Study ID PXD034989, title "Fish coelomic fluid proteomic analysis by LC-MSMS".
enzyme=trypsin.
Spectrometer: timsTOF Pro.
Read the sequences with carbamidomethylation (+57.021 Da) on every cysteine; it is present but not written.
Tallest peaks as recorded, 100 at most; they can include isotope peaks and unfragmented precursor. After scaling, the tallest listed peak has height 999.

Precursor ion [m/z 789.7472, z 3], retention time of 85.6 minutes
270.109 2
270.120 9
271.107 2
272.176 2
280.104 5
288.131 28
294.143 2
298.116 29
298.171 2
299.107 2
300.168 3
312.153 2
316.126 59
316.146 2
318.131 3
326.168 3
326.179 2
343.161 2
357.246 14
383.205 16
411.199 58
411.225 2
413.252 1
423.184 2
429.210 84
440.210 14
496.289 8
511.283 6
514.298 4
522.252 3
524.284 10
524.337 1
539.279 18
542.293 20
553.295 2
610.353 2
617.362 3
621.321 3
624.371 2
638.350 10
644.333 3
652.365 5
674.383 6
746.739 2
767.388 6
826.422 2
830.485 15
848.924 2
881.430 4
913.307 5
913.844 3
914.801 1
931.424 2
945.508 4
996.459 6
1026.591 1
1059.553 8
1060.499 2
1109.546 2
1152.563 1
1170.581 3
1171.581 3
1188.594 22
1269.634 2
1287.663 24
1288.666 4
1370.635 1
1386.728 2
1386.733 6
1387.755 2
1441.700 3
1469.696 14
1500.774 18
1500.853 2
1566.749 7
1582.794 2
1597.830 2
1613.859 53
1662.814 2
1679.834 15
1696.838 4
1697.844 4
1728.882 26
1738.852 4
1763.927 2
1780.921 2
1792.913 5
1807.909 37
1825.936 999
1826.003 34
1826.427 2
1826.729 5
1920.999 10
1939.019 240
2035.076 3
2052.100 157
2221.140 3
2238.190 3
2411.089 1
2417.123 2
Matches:
  EWIIPDLNVVENDRGPYPLK [near certain]
Mods: none
Elemental formula: C109H167N27O32
Theoretical neutral mass: 2366.2270 Da
Intensity explained: 89%
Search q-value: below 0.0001
Protein: Cadherin domain-containing protein (A0A8C9Z9I4)
Assignments: 1825.936 is y16 | 1939.019 is y17 | 2052.100 is y18 | 429.210 is b3 | 316.126 is b2 | 411.199 is b3-H2O | 1613.859 is y14 | 1807.909 is y16-H2O | 298.116 is b2-H2O | 288.131 is a2 | 1728.882 is y15 | 1287.663 is y11 | 1188.594 is y10 | 542.293 is b4 | 1500.774 is y13 | 539.279 is int. PDLNV | 830.485 is y7 | 357.246 is y3 | 440.210 is int. PDLN | 524.284 is b4-H2O | 638.350 is int. PDLNVV | 1920.999 is y17-H2O | 1059.553 is y9 | 674.383 is y6 | 945.508 is y8 | 514.298 is a4 | 1288.666 is y11 isotope | 1170.581 is y10-H2O | 2035.076 is y18-NH3 | 617.362 is y5 | 644.333 is y11++ | 326.168 is int. IPD | 2238.190 is y19 | 300.168 is int. WI | 1171.581 is y10-H2O isotope | 1386.728 is y12 | 272.176 is int. WI-CO | 343.161 is int. DLN | 413.252 is int. WII